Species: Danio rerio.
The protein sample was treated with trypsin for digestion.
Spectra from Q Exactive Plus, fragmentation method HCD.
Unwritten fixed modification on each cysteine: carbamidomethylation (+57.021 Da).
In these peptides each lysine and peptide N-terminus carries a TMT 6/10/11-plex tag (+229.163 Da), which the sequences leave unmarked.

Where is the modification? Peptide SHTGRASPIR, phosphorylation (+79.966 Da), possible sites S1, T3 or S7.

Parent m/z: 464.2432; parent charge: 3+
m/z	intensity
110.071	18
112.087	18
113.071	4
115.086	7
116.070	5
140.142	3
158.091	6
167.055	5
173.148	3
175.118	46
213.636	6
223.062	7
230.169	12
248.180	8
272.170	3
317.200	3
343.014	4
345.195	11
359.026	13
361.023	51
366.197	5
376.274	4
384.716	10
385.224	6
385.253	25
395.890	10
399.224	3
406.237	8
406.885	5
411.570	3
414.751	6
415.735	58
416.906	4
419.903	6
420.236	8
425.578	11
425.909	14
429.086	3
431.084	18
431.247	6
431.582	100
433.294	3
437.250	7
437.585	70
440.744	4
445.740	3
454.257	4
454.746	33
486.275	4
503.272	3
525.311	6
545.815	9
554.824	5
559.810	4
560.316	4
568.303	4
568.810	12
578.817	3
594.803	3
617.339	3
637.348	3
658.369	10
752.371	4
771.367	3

b5 2+ at 384.716 and b6 2+ at 420.236: consistent with S7, not with T3. Modification at S7 explains b5 2+ at 384.716, b6 2+ at 420.236 and b2 at 454.257; modification at S1 does not. site: S7 | peptide: SHTGRAS[+79.9663]PIR.

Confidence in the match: 99%
Peak annotations: 175.118 is y1, 385.253 is y3, 317.200 is b1, 454.257 is b2, 384.716 is b5 2+, 420.236 is b6 2+, 158.091 is y1-NH3, 525.311 is y5-H3PO4, 454.746 is b7-H3PO4 2+, 503.272 is b8-H3PO4 2+, 559.810 is b9-H3PO4 2+, 431.582 is precursor-H3PO4 3+, 110.071 is immonium H, 112.087 is immonium R-NH3, 230.169 is whole tag, 560.316 is b9-H3PO4 2+ isotope